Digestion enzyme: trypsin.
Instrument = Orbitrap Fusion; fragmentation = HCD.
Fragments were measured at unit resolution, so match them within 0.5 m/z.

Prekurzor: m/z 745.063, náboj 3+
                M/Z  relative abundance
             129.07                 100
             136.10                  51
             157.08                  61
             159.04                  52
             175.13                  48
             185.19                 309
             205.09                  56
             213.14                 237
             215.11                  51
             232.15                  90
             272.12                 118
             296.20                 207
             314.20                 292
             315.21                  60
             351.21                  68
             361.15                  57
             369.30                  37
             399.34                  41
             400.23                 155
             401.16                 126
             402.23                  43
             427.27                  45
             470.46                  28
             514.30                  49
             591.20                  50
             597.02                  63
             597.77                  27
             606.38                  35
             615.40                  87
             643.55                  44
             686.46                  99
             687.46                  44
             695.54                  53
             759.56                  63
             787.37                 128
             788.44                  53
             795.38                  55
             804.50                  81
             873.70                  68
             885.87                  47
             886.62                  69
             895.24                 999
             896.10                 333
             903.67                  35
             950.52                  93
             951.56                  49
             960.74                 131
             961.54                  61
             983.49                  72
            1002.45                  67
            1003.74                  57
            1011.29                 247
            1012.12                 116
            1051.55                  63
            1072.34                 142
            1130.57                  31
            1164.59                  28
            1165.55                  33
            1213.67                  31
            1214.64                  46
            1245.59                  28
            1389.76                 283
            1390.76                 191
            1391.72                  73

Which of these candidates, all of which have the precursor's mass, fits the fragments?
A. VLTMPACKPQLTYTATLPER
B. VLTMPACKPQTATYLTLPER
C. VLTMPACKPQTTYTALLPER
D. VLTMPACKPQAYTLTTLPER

Final answer: A, VLTMPACKPQLTYTATLPER. The matched b and y ions number 17 for A, 13 for B, 13 for C and 13 for D.

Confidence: 99%
Peaks accounted for: Imm-Y at 136.10 | y1-H2O at 157.08 | y1 at 175.13 | a2 at 185.19 | b2 at 213.14 | b5 2+ at 272.12 | b3-H2O at 296.20 | b3 at 314.20 | b4-H2O at 427.27 | y4 at 514.30 | y5 at 615.40 | y6 at 686.46 | y6 13C at 687.46 | y12 2+ at 695.54 | y13 2+ at 759.56 | y7 at 787.37 | y7 13C at 788.44 | y16 2+ at 895.24 | y8 at 950.52 | y17 2+ at 960.74 | y18 2+ at 1011.29 | y12 at 1389.76 | y12 13C at 1390.76